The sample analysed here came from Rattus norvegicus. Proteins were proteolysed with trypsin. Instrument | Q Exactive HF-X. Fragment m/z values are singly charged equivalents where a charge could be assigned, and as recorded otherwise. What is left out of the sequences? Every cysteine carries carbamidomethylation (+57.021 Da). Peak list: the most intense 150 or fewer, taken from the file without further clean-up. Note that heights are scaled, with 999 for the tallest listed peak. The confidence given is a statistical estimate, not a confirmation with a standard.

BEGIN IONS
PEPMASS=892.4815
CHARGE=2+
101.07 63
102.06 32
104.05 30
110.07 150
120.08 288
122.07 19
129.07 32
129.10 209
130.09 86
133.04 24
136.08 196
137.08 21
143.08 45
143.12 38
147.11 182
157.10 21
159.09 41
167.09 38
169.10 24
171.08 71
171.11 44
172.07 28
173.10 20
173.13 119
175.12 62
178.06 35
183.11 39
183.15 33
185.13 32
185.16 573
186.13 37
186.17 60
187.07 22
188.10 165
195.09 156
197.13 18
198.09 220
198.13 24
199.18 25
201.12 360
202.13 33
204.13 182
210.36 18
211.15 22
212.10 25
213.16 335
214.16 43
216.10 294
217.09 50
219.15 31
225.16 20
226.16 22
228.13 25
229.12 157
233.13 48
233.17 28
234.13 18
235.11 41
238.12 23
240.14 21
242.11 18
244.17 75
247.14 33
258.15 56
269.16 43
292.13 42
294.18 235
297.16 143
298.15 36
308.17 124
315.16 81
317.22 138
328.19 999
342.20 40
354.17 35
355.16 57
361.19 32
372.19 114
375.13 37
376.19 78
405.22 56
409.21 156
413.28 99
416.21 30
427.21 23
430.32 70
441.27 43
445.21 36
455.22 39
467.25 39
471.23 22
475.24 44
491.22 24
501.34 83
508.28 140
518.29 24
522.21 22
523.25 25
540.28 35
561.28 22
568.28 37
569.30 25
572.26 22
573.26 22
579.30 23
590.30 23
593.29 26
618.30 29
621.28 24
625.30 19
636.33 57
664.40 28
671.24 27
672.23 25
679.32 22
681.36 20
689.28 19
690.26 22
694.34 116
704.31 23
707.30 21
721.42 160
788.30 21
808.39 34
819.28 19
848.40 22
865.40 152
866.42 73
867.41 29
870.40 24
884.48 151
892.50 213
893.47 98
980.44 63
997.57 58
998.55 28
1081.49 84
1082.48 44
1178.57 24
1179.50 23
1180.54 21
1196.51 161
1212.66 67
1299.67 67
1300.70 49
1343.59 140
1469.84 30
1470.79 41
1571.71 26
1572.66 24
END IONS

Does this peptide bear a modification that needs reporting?
No, there is none to report.

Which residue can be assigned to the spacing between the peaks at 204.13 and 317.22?
The residue mass of leucine or isoleucine (L/I) is 113.08, which matches the gap of 113.09.

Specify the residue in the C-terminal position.
Lysine [K].

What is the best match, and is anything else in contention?
NTVGLSSQLYGYALLGK
Confidence: 99%

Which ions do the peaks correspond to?
b2 at 216.10; b2-H2O at 198.09; y1-H2O at 129.10; immonium Y at 136.08; y1 at 147.11; y2 at 204.13; a2 at 188.10; y7 at 721.42; y8 at 884.48; b3-H2O at 297.16; y3 at 317.22; b4 at 372.19; y4-NH3 at 413.28; y1-NH3 at 130.09; y5 at 501.34; b3 at 315.16; y11 at 1212.66; immonium Q at 101.07; y9 at 997.57; b4-NH3 at 355.16; internal-GYA at 292.13; b5-H2O at 467.25; y2-H2O at 186.13; b3-NH3 at 298.15; b4-H2O at 354.17; internal-LSSQ at 416.21; y6 at 664.40; immonium Y 13C at 137.08

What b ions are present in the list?
b2, b3 and b4.

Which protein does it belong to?
Small ribosomal subunit protein mS27 (Mrps27, D4A3E8), residues 217 to 233.

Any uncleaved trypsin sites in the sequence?
Zero missed sites.